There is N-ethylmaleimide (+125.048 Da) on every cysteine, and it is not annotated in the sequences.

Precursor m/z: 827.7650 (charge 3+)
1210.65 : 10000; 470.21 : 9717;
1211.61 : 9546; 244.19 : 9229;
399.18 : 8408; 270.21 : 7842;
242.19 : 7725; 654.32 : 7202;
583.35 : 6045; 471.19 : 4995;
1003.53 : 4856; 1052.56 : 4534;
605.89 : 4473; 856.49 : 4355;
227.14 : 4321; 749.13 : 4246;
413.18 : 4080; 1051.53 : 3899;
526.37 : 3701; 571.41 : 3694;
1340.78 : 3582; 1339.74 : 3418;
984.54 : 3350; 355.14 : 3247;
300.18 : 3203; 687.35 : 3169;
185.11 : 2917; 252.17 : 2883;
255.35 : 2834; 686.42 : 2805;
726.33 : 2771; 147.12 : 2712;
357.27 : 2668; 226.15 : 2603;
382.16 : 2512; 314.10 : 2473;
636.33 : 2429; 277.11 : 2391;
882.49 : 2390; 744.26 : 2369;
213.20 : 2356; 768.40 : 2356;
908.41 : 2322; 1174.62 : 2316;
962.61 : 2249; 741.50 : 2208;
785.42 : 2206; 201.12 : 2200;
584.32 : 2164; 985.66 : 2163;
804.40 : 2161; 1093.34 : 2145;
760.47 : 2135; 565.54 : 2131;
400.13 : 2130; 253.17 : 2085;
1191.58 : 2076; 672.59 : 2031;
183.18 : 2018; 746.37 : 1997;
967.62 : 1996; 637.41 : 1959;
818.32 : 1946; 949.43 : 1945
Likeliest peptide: [Acetyl]-NLEALALDLM[Oxidation]EPEQAVDLTLPK
Probability correct: 80%
Measured neutral mass: 2480.273 Da
Peak labels:
147.12: y_1+
226.15: y_2-H2O+
242.19: a_2+
244.19: y_2+
252.17: b_2-H2O+
270.21: b_2+
357.27: y_3+
382.16: b_3-NH3+
399.18: b_3+
400.13: b_3+ M+1
470.21: b_4+
571.41: y_5+
583.35: b_5+
584.32: b_5+ M+1
605.89: y_11++
636.33: b_11++ or b_6-H2O+
654.32: b_6+
686.42: y_6+
744.26: y_13++
749.13: b_13++
768.40: y_7-NH3+
785.42: y_7+
804.40: b_14-H2O++
856.49: y_8+
882.49: b_8+
967.62: y_9-NH3+ or a_9+
984.54: y_9+
985.66: y_9+ M+1
1003.53: b_18-H2O++
1210.65: y_11+
1211.61: y_11+ M+1
1339.74: y_12+
1340.78: y_12+ M+1

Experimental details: Species in the dataset: Homo sapiens and Mus musculus. Experimental condition: extract: in-gel tryptic digest. The digesting enzyme was trypsin. The mass spectrometer used was Orbitrap Fusion Lumos, with HCD as the fragmentation method. Fragments were measured at unit resolution, so match them within 0.5 m/z.